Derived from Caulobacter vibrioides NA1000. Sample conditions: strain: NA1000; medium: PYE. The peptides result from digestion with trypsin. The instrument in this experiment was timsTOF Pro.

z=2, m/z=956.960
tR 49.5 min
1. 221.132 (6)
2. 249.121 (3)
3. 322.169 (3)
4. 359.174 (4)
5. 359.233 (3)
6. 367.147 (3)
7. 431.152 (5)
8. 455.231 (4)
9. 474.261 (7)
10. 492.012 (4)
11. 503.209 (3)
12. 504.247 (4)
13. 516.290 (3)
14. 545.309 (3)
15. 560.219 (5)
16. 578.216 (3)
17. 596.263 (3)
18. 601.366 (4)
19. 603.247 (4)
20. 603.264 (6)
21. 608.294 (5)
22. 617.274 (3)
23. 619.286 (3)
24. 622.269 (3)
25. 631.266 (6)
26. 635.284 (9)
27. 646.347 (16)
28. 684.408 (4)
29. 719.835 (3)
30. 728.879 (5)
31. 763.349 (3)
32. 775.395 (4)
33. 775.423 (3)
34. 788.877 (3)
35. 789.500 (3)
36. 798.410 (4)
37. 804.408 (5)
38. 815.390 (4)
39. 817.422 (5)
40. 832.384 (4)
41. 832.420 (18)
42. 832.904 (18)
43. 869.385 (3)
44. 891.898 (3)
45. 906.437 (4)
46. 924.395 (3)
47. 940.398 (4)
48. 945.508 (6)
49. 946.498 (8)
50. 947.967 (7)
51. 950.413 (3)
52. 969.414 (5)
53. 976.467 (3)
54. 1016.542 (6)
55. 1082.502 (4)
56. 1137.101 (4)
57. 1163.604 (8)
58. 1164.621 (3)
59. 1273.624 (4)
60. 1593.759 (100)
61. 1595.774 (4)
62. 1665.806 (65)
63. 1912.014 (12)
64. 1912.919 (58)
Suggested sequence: TFAPSMDFALGETADAIR
ID confidence: very strong, 99%
Modifications: none
Calculated monoisotopic mass: 1911.9037 Da
Intensity explained: 56%
Backbone bonds with an ion: 14 of 17
Protein: Isovaleryl-CoA dehydrogenase, mitochondrial (CCNA_02254, A0A0H3C9D3)
Taxon: Caulobacter vibrioides
Neutral mass: 1911.905 Da
Cleavage: one end was not made by the enzyme
Order not shown by the fragments: P4-S5, A16-R18
Ion assignments: 359.233 [y_3], 474.261 [y_4], 545.309 [y_5], 646.347 [y_6], 775.395 [y_7], 832.420 [y_8], 945.508 [y_9], 1016.542 [y_10], 1163.604 [y_11], 1593.759 [y_15], 832.904 [y_16++], 906.437 [y_17++], 249.121 [b_2], 504.247 [b_5], 635.284 [b_6], 815.390 [y_8-NH3], 788.877 [y_15-NH3++], 617.274 [b_6-H2O], 950.413 [b_9-H2O], 221.132 [a_2], 947.967 [prec-H2O++], 1912.919 [prec]